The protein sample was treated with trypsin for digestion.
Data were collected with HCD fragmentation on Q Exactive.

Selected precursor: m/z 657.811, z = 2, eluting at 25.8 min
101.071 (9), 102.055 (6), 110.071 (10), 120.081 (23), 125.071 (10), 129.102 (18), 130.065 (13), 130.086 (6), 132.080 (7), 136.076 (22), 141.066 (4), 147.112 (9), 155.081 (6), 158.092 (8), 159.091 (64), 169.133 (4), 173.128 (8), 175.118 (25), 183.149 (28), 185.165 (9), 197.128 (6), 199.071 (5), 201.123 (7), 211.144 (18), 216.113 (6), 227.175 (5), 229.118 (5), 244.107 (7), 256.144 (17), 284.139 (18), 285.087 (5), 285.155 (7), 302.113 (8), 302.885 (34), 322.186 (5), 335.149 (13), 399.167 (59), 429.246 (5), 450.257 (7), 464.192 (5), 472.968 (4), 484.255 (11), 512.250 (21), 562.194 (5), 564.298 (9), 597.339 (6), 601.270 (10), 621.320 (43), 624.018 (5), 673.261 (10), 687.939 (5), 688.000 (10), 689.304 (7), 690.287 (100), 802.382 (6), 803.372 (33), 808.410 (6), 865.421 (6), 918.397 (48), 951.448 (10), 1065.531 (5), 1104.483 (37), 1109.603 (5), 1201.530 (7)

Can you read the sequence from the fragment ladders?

The precursor m/z of 657.811 at charge 2+ translates to a neutral mass of 1313.607 Da.

Series: y; read from: C-terminus; start: water plus a proton (19.018):
y1 175.118: +156.100 = R
y2 335.149: +160.031 = C(+57.02)
y3 464.192: +129.043 = possibly E
y5 690.287: +226.095 = a gap consistent with E + P
y6 803.372: +113.085 = L/I
y7 918.397: +115.025 = D
y8 1104.483: +186.086 = W
y9 1201.530: +97.047 = P
Intact peptide (MH+) less the final y ion: 113.08 = L/I

b ions in order from the N-terminus, measured from a proton (1.007):
b2 211.144: +210.137 = a gap consistent with L/I + P
b4 512.250: +301.106 = a gap consistent with D + W

Sequence with mass gaps: LPWDL<226.095><129.043>C(cam)R. I and L are not distinguished.

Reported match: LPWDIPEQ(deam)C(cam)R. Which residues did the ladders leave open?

Gap 226.095 -> PE (226.095)
Gap 129.043 -> Q(deam) (129.043)
Whole peptide: calculated 1313.607 Da, measured 1313.607.

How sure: 99%
Assigned peaks: {"102.055": "immonium E", "158.092": "y(1)-17", "159.091": "immonium W", "175.118": "y(1)", "183.149": "a(2)", "201.123": "DI-28 internal", "211.144": "b(2)", "229.118": "DI internal", "256.144": "PW-28 internal", "284.139": "PW internal", "302.113": "WD internal", "335.149": "y(2)", "399.167": "PWD internal", "464.192": "y(3)", "484.255": "a(4)", "512.250": "b(4)", "601.270": "y(9)^2+", "673.261": "y(5)-17", "690.287": "y(5)", "803.372": "y(6)", "918.397": "y(7)", "1104.483": "y(8)", "1201.530": "y(9)"}